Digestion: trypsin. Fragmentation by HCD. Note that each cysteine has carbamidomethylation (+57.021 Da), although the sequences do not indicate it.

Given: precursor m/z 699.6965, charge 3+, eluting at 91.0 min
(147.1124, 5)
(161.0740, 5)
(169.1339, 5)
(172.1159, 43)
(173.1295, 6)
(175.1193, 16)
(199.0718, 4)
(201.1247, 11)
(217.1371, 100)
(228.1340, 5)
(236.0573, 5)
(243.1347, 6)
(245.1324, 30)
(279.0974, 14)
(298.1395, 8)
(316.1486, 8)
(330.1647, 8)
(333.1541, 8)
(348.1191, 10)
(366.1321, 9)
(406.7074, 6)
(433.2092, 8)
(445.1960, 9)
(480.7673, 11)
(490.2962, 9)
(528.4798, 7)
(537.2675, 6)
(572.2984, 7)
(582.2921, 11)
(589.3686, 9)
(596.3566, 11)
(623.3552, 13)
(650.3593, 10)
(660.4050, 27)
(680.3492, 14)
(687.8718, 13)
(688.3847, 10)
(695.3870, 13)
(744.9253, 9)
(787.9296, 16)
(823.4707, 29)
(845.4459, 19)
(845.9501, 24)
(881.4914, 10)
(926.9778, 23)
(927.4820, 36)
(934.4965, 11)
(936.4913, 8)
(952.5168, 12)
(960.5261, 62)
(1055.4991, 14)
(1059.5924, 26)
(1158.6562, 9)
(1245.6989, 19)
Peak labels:
175.1193 y1 +R
490.2962 y4 +TTL
589.3686 y5 +V
660.4050 y6 +A
823.4707 y7 +Y
960.5261 y8 +H
480.7673 y8 2+
1059.5924 y9 +V
1158.6562 y10 +V
1245.6989 y11 +S
623.3552 y11 2+
687.8718 y12 2+ +E
787.9296 y14 2+ +SL
845.4459 y15 2+ +D
926.9778 y16 2+ +Y
245.1324 b2 +ML
217.1371 a2
173.1295 int SL-CO
201.1247 int SL
243.1347 int LE
279.0974 int YD
298.1395 int DSL-H2O
316.1486 int DSL
330.1647 int SLE
348.1191 int YDS-H2O
366.1321 int YDS
445.1960 int DSLE
845.9501 y15 2+ iso1
927.4820 y16 2+ iso1
Assignment: MLYDSLESVVHYAVTTLR (prob. 0.99)
PTMs: none | Calculated mass: 2096.0612 Da | Mass error: +3.1 ppm | Intensity explained: 70% | Backbone bonds with an ion: 13 of 17 | Observed mass: 2096.068 Da